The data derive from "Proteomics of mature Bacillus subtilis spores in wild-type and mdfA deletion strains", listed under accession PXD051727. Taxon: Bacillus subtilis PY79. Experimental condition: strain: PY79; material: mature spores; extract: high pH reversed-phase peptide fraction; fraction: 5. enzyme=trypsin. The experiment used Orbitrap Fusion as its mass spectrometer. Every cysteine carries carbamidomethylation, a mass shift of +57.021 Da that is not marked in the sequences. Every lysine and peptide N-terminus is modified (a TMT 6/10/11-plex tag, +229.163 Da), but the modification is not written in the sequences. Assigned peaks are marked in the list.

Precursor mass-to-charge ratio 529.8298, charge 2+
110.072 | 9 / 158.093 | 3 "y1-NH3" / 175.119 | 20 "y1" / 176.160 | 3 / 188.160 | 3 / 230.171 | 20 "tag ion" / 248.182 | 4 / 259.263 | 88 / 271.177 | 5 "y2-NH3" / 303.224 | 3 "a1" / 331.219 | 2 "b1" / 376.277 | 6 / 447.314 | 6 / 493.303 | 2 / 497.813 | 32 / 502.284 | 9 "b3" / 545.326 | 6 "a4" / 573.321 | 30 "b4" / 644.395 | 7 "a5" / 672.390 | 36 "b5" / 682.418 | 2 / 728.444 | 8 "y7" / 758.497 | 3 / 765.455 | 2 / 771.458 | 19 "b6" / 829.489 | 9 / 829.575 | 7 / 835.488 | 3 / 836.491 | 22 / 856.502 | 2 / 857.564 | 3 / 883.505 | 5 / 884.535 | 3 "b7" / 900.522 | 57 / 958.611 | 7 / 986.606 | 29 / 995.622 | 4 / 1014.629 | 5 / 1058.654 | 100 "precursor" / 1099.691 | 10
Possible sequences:
1. TGNAVVLR - 0.99
Modified residues: only the fixed ones
Molecular formula: C43[13C]4H84N13[15N]O13
Explained intensity: 45%
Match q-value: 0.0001
Organism: Bacillus subtilis
Order taken from the database: G2-N3